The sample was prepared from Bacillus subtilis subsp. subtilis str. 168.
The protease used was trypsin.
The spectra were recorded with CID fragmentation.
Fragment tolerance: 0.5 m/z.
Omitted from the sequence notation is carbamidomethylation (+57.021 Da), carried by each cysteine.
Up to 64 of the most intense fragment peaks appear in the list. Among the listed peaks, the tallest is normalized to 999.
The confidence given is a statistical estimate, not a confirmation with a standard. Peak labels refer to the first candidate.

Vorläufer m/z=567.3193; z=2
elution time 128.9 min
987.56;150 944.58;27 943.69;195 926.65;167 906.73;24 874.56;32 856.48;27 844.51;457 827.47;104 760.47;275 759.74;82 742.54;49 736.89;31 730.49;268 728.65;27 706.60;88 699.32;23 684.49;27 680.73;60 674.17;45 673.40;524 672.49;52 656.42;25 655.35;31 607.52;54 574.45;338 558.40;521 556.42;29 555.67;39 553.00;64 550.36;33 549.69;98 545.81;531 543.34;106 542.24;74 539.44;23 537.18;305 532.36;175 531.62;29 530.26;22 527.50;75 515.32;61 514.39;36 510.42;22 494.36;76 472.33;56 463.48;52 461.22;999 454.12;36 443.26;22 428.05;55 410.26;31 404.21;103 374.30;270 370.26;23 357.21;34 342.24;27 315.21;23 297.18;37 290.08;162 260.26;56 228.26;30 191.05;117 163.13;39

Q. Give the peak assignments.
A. 260.26 [y2 +IK] | 374.30 [y3 +N] | 574.45 [y5 +LS] | 673.40 [y6 +V] | 730.49 [y7 +G] | 844.51 [y8 +N] | 943.69 [y9 +V] | 472.33 [y9^2] | 191.05 [b1 +[Carbamyl]-F] | 290.08 [b2 +V] | 404.21 [b3 +N] | 760.47 [b7] | 874.56 [b8 +N] | 987.56 [b9 +I] | 827.47 [y8-NH3] | 926.65 [y9-NH3] | 542.24 [b5-H2O] | 543.34 [b5-NH3] | 856.48 [b8-H2O] | 163.13 [a1] | 532.36 [a5] | 461.22 [b4 or y4] | 558.40 [parent-H2O^2] | 944.58 [y9 iso1]

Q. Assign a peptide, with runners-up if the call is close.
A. [Carbamyl]-FVNGVLSNIK
Confidence: fairly high

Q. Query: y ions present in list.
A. y2, y3, y5, y6, y7, y8 and y9.